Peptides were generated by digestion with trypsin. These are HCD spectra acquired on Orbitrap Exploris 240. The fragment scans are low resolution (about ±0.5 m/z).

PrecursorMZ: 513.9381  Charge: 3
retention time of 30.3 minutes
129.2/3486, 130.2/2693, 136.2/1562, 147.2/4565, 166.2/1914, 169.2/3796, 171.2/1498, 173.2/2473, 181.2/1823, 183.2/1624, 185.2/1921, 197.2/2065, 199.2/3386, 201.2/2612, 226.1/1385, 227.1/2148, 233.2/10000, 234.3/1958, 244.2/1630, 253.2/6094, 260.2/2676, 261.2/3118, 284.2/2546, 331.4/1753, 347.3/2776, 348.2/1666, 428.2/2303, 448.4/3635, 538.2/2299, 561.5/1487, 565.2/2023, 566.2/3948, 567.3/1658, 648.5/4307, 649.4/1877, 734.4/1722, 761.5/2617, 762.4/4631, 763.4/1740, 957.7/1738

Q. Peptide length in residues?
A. Residues: 14.

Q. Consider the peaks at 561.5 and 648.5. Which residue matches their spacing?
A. The gap equals 87.0 and corresponds to serine (S), which has a residue mass of 87.0.

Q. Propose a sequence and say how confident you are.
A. QDSDHPVLSLTSLK, 99%

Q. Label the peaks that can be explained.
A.
- y1-H2O, 129.2
- y1, 147.2
- b2-H2O, 226.1
- b2-NH3, 227.1
- b2, 244.2
- y2, 260.2
- y3, 347.3
- b4-H2O, 428.2
- y4, 448.4
- y5, 561.5
- b5-H2O, 565.2
- b5-NH3, 566.2
- b5-NH3 M+1, 567.3
- y6, 648.5
- y6 M+1, 649.4
- y7, 761.5
- y9, 957.7

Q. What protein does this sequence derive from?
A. Apolipoprotein D (LOC409278, A0A7M7R3H9), residues 74 to 87.

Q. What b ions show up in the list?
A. b2.

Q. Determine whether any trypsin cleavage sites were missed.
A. No.

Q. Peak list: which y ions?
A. y1, y2, y3, y4, y5, y6, y7 and y9.